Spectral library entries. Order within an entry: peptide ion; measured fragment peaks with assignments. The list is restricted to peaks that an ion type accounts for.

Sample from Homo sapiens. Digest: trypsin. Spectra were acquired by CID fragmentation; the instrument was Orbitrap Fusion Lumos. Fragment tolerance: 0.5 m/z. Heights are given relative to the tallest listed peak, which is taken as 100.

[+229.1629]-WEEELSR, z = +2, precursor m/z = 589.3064
175.06	8	y1+
245.13	10	y2-NH3+
358.23	4	y3-NH3+
375.18	48	y3+
388.27	9	a1+
416.20	14	b1+
486.35	4	y4-H2O+
504.28	48	y4+
517.29	6	a2+
545.30	41	b2+
580.28	54	p-H2O++
615.30	4	y5-H2O+
633.28	33	y5+
646.41	6	a3+
674.33	56	b3+
744.35	5	y6-H2O+
762.34	26	y6+
775.42	11	a4+
803.39	100	b4+
916.43	53	b5+
975.43	4	a6+
985.51	9	b6-H2O+
1003.51	42	b6+
How sure: 99%

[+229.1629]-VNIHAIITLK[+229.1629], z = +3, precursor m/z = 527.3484
347.26	34	b4++
376.25	41	y1+
377.23	3	y1+ 13C
382.83	98	b5++
425.33	19	b2-H2O+
439.33	100	b6++
443.30	1	b2+
489.34	30	y2+
490.33	4	y2+ 13C
495.91	71	b7++
512.82	2	y7++
521.39	12	p-H2O+++
537.44	50	b8-H2O++
546.45	23	b8++
556.35	11	b3+
557.36	2	b3+ 13C
590.34	69	y3+
591.35	7	y3+ 13C
593.95	23	b9-H2O++
602.95	7	b9++
693.41	6	b4+
694.39	1	b4+ 13C
703.46	50	y4+
704.43	7	y4+ 13C
764.46	3	b5+
816.57	14	y5+
817.51	3	y5+ 13C
877.50	1	b6+
887.57	6	y6+
How sure: 99%